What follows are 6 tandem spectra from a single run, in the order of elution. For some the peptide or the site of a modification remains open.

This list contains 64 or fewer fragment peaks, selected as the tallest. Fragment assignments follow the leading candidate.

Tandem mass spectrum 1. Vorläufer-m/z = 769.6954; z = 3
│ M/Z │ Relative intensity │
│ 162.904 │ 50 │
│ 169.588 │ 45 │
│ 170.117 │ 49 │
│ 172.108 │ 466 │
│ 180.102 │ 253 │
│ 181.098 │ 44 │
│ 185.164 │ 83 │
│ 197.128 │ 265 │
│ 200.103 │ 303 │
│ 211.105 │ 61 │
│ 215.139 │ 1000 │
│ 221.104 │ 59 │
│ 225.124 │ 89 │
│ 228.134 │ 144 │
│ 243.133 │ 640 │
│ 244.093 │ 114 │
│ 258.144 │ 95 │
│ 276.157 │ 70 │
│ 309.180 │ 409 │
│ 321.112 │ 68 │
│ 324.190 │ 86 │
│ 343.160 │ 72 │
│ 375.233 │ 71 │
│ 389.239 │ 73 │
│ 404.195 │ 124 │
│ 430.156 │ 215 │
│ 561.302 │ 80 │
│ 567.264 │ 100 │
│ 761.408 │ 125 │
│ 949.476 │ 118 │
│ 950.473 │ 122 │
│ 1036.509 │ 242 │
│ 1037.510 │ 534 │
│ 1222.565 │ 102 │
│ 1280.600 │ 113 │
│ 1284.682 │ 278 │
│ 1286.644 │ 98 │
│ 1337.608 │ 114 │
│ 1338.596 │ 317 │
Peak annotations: no ion series assigned
Suggested sequence: no confident match

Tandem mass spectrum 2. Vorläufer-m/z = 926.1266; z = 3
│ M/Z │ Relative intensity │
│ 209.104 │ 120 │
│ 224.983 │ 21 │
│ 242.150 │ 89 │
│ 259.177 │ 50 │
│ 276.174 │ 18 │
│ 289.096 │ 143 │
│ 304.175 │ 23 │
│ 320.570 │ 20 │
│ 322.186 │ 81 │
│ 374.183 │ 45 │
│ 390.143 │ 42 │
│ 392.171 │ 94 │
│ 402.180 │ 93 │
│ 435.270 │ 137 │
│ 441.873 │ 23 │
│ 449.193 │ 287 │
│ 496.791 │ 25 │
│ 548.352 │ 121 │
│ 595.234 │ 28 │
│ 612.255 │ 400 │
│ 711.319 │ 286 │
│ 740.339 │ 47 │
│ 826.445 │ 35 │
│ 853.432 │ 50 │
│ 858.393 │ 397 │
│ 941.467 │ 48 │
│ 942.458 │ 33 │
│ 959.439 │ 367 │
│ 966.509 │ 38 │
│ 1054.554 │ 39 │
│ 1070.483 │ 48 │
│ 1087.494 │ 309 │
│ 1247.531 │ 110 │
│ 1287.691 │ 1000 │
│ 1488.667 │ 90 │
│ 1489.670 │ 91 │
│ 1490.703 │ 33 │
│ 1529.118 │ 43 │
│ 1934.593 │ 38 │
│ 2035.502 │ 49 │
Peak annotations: no ion series assigned
Suggested sequence: none found

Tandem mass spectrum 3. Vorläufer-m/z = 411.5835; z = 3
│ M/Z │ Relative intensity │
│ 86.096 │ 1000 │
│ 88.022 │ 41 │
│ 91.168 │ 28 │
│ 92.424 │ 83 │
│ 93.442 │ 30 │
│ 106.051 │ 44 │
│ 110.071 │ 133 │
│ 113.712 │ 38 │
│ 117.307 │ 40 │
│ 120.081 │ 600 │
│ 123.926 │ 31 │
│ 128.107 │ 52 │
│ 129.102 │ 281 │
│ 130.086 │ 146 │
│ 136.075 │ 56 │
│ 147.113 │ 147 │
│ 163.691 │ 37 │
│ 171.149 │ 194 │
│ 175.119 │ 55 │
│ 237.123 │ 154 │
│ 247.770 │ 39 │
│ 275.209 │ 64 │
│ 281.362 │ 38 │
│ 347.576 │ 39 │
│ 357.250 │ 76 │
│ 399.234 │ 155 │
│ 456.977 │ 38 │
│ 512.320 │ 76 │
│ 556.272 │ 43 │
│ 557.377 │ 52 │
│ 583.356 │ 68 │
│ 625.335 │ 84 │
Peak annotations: 147.113: y1 +K, 275.209: y2 +K, 399.234: b3 +RLE, 512.320: b4 +L, 583.356: b5 +A, 129.102: y1-H2O, 130.086: y1-NH3, 86.096: imm(L/I), 120.081: imm(F)
Suggested sequence: RLELAFLDKK (85%)
Calculated monoisotopic mass: 1231.7289 Da | Share of listed intensity explained: 64% | Cleavages seen: 5 of 9

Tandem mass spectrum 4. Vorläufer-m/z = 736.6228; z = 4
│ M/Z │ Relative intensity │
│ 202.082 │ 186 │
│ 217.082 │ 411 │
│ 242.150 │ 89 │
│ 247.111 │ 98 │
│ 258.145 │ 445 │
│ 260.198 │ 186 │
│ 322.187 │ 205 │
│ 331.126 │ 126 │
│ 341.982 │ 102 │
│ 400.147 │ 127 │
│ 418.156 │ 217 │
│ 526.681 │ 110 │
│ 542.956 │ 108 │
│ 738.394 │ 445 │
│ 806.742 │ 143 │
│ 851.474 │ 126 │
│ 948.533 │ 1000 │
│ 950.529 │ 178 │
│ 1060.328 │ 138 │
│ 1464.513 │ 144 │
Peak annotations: no ion series assigned
Suggested sequence: unassigned

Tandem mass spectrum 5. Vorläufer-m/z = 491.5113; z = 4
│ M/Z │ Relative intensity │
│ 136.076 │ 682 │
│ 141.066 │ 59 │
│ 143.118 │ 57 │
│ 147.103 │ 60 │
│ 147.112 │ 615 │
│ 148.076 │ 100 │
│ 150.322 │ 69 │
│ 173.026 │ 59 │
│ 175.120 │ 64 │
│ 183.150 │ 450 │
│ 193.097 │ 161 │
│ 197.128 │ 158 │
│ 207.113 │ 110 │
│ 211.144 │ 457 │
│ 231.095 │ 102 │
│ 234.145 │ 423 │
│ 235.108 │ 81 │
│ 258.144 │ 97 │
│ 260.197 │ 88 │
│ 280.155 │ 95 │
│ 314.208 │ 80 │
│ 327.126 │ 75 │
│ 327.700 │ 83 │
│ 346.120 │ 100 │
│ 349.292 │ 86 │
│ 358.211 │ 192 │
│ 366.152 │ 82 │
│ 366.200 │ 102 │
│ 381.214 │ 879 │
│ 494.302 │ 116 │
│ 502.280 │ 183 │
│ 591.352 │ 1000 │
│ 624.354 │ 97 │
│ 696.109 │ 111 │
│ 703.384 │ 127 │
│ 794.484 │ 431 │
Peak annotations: no ion series assigned
Suggested sequence: no reliable match

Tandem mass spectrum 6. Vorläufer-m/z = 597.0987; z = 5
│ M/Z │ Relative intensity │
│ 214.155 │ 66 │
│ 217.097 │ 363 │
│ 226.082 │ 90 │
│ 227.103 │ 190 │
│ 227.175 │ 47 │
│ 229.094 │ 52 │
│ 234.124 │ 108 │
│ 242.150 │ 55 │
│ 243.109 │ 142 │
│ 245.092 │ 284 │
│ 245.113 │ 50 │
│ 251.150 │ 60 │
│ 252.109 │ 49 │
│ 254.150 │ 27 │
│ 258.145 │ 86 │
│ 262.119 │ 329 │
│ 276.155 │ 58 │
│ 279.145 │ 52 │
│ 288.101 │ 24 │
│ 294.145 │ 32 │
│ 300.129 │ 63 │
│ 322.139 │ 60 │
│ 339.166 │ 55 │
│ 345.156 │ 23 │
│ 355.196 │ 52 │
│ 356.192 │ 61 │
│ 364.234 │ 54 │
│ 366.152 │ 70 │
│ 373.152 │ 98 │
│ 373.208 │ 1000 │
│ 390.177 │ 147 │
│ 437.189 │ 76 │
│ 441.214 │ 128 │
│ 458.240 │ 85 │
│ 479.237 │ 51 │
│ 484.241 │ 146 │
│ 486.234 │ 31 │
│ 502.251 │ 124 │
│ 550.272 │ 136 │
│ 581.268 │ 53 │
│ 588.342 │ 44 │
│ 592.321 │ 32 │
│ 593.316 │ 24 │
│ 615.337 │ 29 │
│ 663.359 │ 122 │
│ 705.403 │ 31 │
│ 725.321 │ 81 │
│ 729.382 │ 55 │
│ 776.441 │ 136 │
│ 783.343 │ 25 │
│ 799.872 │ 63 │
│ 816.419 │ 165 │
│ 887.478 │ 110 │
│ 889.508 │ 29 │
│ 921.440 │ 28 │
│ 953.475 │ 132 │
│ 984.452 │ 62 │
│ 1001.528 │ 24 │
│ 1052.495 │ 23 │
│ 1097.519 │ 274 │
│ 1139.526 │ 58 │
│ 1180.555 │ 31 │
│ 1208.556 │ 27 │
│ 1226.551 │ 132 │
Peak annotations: no ion series assigned
Suggested sequence: unassigned

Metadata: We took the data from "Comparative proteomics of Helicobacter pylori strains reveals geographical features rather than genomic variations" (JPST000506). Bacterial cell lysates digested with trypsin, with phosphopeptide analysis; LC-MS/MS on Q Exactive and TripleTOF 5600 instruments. Recorded for this sample: organism: Helicobacter pylori. The peptides result from digestion with trypsin.